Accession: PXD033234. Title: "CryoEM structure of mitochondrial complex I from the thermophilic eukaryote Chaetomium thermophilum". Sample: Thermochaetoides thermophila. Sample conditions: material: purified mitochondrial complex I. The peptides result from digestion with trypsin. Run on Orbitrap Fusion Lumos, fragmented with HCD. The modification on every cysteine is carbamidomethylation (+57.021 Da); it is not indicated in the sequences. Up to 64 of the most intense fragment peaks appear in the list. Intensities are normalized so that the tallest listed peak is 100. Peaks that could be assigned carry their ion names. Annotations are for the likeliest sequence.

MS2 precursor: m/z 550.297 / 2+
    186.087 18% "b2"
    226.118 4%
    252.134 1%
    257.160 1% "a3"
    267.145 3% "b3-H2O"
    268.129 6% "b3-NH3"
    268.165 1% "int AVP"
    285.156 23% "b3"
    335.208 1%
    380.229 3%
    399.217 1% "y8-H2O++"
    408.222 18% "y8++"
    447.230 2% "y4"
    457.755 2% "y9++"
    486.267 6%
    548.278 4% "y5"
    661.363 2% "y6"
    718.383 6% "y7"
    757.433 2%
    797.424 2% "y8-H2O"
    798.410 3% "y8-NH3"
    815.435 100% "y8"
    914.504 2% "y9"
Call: NAVPGLTSNAR, probability 99%
Modified residues: none
Calculated monoisotopic mass: 1098.5782 Da
Backbone bonds with an ion: 6 of 10
Taxon: Chaetomium thermophilum
Observed mass: 1098.579 Da
Order not fixed by the main ion series: N1-A2, S8-R11